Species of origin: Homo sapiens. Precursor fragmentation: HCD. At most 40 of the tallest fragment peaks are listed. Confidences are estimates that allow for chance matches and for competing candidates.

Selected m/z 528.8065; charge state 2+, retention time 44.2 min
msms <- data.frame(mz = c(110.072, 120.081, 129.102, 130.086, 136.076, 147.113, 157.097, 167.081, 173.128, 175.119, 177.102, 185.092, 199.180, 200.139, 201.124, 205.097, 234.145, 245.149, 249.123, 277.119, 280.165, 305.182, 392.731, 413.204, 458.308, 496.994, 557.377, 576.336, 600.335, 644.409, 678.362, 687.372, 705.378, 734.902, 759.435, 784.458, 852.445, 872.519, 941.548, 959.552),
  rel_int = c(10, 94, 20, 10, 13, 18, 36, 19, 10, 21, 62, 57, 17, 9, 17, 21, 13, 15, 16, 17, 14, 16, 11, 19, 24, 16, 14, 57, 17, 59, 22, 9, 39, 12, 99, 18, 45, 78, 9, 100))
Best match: PSIDSVAVLR
Certainty: 99%
Chemical formula: C46H81N13O15
Theoretical neutral mass: 1055.5975 Da
Precursor error: +0.9 ppm
Backbone bonds with an ion: 7 of 9
Species: Homo sapiens
Order taken from the database: A7-L9
What each peak is:
175.12: y1 +R
458.31: y4 +AVL
557.38: y5 +V
644.41: y6 +S
759.44: y7 +D
872.52: y8 +I
959.55: y9 +S
185.09: b2 +PS
413.20: b4 +ID
941.55: y9-H2O
167.08: b2-H2O
280.17: b3-H2O
157.10: a2
173.13: int(SI-CO)
201.12: int(SI)